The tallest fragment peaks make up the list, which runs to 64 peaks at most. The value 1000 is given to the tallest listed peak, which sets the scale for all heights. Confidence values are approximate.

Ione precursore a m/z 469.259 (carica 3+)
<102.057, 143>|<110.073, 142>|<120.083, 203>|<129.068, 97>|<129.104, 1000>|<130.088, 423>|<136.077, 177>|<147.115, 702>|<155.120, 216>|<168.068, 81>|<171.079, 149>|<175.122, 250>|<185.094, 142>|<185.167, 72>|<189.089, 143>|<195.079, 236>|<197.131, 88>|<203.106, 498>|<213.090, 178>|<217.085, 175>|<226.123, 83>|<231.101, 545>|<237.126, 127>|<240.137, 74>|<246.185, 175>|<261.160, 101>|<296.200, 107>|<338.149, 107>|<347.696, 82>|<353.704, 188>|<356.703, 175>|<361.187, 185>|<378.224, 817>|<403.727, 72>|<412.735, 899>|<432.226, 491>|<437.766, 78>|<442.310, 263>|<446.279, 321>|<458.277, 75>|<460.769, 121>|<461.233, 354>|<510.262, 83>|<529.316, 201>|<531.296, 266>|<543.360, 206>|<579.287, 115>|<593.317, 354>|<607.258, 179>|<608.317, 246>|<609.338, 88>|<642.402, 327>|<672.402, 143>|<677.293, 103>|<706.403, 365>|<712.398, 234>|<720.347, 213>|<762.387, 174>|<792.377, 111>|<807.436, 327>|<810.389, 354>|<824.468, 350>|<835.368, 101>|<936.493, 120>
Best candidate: INNKYEIVAGER [fairly high, 90%]
Chemical formula: C61H100N18O20
Theoretical neutral mass: 1404.7361 Da
Explained intensity: 12%
Backbone bonds with an ion: 6 of 11
From protein: Chromosome partitioning protein ParB (parB, A0A1D2LMS2)
Residues: 69-80
Taxon: Brochothrix thermosphacta
Measured neutral mass: 1404.755 Da
Order not shown by the fragments: I1-K4, Y5-E6, G10-E11
Assignments:
102.06 → Imm-E
136.08 → Imm-Y
175.12 → y1
361.19 → y3
432.23 → y4
531.30 → y5
762.39 → b6
936.49 → y8

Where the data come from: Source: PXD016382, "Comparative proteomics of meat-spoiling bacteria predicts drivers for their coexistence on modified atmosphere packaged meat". Recorded for this sample: material: bacterial cells; medium: meat simulation medium; time: exponential growth phase. The proteins had been digested by trypsin. Peptides were fragmented with HCD and the spectra were recorded on Q Exactive HF-X.